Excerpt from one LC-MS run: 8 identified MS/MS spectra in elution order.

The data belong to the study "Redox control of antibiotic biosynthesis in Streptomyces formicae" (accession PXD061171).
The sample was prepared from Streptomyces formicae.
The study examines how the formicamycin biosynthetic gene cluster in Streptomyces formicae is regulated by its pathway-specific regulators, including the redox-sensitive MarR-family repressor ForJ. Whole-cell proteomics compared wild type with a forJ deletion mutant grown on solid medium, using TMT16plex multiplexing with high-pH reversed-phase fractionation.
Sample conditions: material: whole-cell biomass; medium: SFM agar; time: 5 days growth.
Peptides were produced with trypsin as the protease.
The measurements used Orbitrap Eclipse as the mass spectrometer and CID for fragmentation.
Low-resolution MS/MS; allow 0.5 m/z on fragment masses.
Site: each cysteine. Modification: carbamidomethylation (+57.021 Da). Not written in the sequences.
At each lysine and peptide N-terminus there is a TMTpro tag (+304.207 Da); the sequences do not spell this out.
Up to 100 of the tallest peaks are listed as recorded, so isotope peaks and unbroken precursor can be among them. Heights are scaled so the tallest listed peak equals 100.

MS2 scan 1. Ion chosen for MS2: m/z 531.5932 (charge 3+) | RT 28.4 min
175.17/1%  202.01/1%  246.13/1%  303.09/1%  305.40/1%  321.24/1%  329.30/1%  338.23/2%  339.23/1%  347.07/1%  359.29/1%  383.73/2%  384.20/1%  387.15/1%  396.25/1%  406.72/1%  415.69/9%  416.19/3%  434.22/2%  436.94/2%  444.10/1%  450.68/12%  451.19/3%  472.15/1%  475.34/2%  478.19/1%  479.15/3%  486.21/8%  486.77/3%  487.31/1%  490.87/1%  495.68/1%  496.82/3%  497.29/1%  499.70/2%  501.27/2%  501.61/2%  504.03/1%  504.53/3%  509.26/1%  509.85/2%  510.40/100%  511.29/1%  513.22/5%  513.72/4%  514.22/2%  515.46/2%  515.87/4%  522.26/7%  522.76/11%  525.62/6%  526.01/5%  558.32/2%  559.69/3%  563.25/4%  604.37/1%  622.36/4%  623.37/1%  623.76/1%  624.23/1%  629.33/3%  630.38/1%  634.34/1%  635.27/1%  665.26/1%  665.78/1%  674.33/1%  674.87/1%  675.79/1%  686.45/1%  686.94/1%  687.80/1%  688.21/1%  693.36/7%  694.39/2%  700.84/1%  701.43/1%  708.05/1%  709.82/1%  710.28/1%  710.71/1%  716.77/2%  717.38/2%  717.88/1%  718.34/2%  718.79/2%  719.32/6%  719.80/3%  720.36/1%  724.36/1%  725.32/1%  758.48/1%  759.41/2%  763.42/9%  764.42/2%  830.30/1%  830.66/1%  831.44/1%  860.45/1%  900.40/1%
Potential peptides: {"EEAEHAM[Oxidation]QTAR": 0.99}
Calculated monoisotopic mass: 1591.7585 Da
Explained intensity: 22%
Peaks accounted for: b5 2+ 450.68, b4 763.42, y7 2+ 415.69, b6 2+ 486.21, y6 693.36, y5 622.36, y9 2+ 515.87, b2 563.25, b7 2+ 559.69, y6 isotope 694.39, b1 434.22, y4 475.34, b4 isotope 764.42, y5 isotope 623.37

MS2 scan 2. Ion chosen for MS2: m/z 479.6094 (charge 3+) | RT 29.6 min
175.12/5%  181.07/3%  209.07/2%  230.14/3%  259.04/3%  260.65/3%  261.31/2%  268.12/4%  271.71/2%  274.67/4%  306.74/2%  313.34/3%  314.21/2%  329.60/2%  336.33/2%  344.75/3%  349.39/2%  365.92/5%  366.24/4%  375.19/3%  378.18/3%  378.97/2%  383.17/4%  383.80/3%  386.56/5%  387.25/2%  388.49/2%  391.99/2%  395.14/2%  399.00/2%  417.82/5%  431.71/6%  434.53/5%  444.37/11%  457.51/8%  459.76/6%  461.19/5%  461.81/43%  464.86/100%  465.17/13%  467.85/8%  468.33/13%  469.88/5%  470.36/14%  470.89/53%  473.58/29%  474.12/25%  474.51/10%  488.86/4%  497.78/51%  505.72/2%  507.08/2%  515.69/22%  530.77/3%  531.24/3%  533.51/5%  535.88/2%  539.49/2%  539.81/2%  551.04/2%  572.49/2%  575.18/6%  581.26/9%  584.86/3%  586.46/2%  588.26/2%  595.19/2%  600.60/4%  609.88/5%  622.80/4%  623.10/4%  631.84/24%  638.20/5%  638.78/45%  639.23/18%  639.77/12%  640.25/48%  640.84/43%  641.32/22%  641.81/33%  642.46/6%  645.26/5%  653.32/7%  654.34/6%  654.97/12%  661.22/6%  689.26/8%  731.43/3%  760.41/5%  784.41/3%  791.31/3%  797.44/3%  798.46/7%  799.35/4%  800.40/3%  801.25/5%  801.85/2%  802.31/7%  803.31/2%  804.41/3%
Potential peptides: {"RSVTNTPTTR": 0.90}
Calculated monoisotopic mass: 1435.8068 Da
Explained intensity: 5%
Peaks accounted for: b9 2+ 631.84, b8 2+ 581.26, y6 689.26, y1 175.12

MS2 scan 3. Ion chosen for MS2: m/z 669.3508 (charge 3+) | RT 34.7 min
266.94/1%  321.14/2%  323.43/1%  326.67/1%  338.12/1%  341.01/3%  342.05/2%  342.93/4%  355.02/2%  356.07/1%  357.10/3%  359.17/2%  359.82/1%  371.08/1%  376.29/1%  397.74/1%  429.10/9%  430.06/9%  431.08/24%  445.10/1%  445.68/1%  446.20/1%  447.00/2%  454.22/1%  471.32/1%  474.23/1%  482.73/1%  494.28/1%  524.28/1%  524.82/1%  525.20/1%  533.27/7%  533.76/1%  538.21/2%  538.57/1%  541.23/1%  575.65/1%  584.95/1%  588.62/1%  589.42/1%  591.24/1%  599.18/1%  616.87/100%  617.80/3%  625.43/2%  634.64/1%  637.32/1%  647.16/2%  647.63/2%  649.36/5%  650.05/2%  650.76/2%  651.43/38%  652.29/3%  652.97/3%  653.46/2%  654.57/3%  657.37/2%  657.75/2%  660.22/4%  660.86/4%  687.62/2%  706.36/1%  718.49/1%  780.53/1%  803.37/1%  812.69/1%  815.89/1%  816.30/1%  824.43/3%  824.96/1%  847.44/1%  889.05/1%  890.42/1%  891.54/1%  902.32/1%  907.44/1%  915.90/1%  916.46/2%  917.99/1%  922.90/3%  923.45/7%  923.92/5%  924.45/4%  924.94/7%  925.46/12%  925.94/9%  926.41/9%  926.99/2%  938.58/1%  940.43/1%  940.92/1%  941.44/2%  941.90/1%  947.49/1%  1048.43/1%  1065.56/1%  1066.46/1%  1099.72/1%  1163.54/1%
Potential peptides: {"AATTYETGPSAHRPSR": 0.90}
Calculated monoisotopic mass: 2005.0302 Da
Explained intensity: 9%
Peaks accounted for: b2-H2O 429.10, b6-H2O 923.45, y10 2+ 533.27, b4 649.36, b13 2+ 824.43, b6 941.44

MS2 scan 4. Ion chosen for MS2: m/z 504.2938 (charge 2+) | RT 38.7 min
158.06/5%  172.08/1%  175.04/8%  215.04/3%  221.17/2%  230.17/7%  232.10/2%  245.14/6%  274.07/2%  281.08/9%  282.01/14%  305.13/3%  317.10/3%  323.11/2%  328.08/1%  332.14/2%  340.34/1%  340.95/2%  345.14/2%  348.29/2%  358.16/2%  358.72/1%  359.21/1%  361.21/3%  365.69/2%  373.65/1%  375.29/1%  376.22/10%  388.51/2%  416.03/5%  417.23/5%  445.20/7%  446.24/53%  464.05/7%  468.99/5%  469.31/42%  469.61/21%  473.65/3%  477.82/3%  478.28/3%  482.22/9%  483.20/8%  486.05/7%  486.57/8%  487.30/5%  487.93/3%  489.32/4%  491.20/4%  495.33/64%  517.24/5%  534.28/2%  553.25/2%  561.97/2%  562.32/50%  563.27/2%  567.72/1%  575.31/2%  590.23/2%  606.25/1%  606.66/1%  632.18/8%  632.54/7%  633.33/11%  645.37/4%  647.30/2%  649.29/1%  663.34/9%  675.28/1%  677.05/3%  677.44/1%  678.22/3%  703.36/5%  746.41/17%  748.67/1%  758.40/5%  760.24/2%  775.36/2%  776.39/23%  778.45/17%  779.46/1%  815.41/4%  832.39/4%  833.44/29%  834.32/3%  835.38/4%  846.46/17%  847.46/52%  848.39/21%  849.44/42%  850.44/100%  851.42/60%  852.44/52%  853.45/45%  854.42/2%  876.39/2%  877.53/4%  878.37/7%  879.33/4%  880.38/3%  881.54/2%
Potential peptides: {"AGETLGR": 0.98}
Calculated monoisotopic mass: 1006.5732 Da
Explained intensity: 27%
Peaks accounted for: precursor-H2O 2+ 495.33, y4 446.24, b3 562.32, b6 833.44, b5 776.39, b1 376.22, b4 663.34, y1 175.04, b5-H2O 758.40, y1-NH3 158.06, b4-H2O 645.37, b6-H2O 815.41, b6 isotope 834.32, b3 isotope 563.27, y3 345.14

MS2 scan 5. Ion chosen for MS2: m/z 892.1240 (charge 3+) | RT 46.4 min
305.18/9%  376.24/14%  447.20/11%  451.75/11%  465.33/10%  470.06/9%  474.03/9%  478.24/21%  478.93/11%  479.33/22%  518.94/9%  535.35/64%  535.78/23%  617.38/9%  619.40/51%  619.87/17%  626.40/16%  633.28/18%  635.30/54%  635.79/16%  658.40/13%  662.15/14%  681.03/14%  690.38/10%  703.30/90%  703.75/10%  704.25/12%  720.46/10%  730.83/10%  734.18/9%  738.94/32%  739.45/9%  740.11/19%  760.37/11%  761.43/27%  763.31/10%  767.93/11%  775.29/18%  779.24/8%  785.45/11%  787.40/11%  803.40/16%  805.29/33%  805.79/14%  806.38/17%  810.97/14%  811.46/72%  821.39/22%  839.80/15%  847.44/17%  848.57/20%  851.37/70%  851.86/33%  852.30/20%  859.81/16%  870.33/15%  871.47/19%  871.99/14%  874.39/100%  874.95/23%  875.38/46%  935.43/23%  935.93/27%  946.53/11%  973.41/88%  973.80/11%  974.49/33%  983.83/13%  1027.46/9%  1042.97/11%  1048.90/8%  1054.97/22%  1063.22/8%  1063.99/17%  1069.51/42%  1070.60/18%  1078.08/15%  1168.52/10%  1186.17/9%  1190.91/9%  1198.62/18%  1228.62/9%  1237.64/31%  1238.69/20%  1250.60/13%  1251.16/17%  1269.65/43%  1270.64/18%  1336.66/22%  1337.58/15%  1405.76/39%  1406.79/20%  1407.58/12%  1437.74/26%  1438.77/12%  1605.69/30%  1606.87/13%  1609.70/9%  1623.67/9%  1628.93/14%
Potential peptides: {"GQDEAPAPQAPAPAPGGAGEQQAVR": 0.90}
Calculated monoisotopic mass: 2673.3431 Da
Explained intensity: 40%
Peaks accounted for: y15 2+ 703.30, b7 or b19 2+ 973.41, y18 2+ 851.37, y11 2+ 535.35, b10 2+ 635.30, y13 2+ 619.40, b10 1269.65, y11 1069.51, y15 1405.76, b5 805.29, y16 2+ 738.94, y13 1237.64, b12 1437.74, y20 2+ or b18-H2O 2+ 935.43, y13 isotope 1238.69, y15 isotope 1406.79, b16-H2O 2+ 871.47, b9 1198.62, b10 isotope 1270.64, b14 2+ or y17 2+ 803.40, b24 2+ 1250.60, b12 isotope 1438.77, y7 787.40, b13 2+ 767.93

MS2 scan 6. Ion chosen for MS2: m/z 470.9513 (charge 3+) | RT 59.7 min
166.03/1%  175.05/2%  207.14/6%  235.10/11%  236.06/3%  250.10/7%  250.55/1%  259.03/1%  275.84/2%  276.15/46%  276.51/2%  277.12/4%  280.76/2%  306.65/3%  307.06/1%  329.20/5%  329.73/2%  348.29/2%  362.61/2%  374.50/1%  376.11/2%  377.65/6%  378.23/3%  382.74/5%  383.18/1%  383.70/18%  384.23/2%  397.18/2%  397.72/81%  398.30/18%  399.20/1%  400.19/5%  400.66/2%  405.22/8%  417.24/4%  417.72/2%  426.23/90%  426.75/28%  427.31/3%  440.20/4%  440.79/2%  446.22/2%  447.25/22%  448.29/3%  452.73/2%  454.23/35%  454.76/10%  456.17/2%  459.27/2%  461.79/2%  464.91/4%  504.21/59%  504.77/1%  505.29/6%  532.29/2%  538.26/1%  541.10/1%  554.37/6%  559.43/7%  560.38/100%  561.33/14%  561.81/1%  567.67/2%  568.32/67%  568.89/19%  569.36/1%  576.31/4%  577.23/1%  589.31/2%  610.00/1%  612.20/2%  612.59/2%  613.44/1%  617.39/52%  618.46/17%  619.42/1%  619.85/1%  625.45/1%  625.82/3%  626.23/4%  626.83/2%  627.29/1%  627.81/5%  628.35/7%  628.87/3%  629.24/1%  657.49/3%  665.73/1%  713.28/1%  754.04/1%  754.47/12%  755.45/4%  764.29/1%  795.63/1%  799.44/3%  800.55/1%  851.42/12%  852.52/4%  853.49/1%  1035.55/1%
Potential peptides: {"AAIPHLVETR": 0.99}
Calculated monoisotopic mass: 1409.8315 Da
Explained intensity: 71%
Peaks accounted for: b3 560.38, y7 2+ 426.23, b5 2+ 397.72, b8 2+ 568.32, y4 504.21, y5 617.39, y2 276.15, b6 2+ 454.23, b2 447.25, y5 isotope 618.46, b3 isotope 561.33, y6 754.47, y7 851.42, y3 405.22, y6 2+ 377.65, y6 isotope 755.45, y7 isotope 852.52, y7-H2O 2+ 417.24, b4 657.49, b2 isotope 448.29, a3 532.29, y1 175.05

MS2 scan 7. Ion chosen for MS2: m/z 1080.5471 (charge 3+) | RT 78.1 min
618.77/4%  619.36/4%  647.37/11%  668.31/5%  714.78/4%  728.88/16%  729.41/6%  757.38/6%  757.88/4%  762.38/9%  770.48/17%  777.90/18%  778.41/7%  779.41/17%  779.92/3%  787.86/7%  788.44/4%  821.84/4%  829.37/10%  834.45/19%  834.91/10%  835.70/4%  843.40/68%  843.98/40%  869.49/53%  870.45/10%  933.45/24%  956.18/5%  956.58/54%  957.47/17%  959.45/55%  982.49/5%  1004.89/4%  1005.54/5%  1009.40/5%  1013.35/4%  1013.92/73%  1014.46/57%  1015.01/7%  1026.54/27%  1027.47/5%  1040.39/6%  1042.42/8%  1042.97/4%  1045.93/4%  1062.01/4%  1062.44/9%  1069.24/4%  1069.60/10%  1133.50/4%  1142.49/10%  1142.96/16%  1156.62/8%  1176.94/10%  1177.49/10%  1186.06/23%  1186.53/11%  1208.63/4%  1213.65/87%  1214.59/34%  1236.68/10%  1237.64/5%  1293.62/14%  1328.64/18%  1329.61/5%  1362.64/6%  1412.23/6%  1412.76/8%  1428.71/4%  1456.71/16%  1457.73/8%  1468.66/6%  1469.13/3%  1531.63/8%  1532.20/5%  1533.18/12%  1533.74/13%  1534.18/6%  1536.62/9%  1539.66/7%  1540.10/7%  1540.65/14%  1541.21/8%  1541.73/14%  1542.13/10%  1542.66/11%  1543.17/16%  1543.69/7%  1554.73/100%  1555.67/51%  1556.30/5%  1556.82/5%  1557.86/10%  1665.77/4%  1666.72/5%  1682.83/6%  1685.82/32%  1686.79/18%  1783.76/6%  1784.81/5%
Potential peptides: {"WRDTYPLGYTQPEDGSLSPQQVIER": 0.99}
Calculated monoisotopic mass: 3238.6219 Da
Explained intensity: 60%
Peaks accounted for: y14 1554.73, y11 1213.65, b14 2+ 1013.92, b11 2+ 843.40, y8 or b13 2+ 956.58, y7 869.49, y14 isotope 1555.67, y11 isotope 1214.59, b11 1685.82, b5 1026.54, b18 2+ 1186.06, y14 2+ 777.90, y12 1328.64, b11 isotope 1686.79, b10 2+ 779.41, b9 1456.71, b9 2+ 728.88, b17 2+ 1142.96, b8 1293.62, b24 2+ 1533.74, b2 647.37, y7 isotope 870.45, b7 1236.68, b10 1557.86, y9 1069.60, b3 762.38, b15 2+ 1042.42, y10 1156.62, b23 2+ 1468.66, y15 1682.83, b22 2+ 1412.23, b21 2+ 1362.64, b5 isotope 1027.47, y12 isotope 1329.61, y15-NH3 isotope 1666.72, b7 isotope 1237.64, y15-NH3 1665.77, a9 1428.71, a7 1208.63

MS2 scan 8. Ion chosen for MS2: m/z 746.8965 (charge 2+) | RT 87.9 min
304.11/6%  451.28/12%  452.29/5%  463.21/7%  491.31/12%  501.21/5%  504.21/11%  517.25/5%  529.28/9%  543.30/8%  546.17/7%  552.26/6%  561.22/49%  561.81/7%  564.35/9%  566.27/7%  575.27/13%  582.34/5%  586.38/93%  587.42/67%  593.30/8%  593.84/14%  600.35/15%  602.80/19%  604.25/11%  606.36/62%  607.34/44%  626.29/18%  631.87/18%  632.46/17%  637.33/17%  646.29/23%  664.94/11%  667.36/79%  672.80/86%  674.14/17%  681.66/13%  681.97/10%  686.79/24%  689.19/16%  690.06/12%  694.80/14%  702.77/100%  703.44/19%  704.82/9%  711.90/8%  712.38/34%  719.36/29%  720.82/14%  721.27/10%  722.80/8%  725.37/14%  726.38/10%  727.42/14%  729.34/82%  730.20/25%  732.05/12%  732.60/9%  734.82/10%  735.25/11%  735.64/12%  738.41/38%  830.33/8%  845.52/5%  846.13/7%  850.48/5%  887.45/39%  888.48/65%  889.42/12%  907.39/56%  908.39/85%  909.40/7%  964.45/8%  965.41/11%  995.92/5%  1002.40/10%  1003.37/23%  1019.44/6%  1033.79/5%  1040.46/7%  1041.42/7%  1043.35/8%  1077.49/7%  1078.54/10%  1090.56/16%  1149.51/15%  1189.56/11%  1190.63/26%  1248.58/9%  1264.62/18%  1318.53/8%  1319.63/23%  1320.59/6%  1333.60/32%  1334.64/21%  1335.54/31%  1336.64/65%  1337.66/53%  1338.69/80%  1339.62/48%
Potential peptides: {"WDWDGLAVAR": 0.90}
Calculated monoisotopic mass: 1491.7795 Da
Explained intensity: 14%
Peaks accounted for: y6 586.38, b2 606.36, b4 907.39, y8 887.45, b1 491.31, y9 1002.40, y5 529.28, b5 964.45, b9 1318.53, a1 463.21, b6 1077.49